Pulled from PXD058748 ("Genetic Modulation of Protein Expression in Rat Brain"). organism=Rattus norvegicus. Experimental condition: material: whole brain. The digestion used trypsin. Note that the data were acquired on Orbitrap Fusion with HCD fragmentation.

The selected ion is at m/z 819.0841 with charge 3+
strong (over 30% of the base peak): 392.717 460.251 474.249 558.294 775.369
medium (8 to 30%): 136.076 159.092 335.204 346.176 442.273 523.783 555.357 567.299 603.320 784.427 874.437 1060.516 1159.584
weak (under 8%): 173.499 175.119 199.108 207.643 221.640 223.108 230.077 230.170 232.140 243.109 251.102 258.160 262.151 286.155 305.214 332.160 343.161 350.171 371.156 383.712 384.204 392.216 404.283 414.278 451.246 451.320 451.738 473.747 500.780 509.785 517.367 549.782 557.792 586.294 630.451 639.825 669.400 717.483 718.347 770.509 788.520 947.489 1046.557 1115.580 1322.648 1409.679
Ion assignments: 175.119 y1, 262.151 y2, 603.320 y5, 718.347 y6, 775.369 y7, 874.437 y8, 1060.516 y9, 1159.584 y10, 1322.648 y11, 1409.679 y12, 442.273 b1, 221.640 b1++, 555.357 b2, 669.400 b3, 335.204 b3++, 784.427 b4, 392.717 b4++, 947.489 b5, 474.249 b5++, 1046.557 b6, 523.783 b6++, 567.299 b7++, 586.294 y5-NH3, 383.712 b4-H2O++, 384.204 b4-NH3++, 1115.580 b7-H2O, 558.294 b7-H2O++, 639.825 b8-H2O++, 414.278 a1, 223.108 internal SY-CO, 230.077 internal ND, 243.109 internal NQ, 251.102 internal SY, 258.160 internal VW-CO, 286.155 internal VW, 332.160 internal YVS-H2O, 343.161 internal IND, 350.171 internal YVS, 136.076 Imm-Y, 159.092 Imm-W, 305.214 whole tag
Ranked matches:
1. (+304.21)-HINDYVSYVWVGDNQVSR: 99%
PTMs: a TMTpro tag on the N-terminus; Formula: C104[13C]7H164N28[15N]2O33; Protein: Inositol polyphosphate 5-phosphatase K (Inpp5k, Q5XIU8); Protein positions: 369-386; Taxon: Rattus norvegicus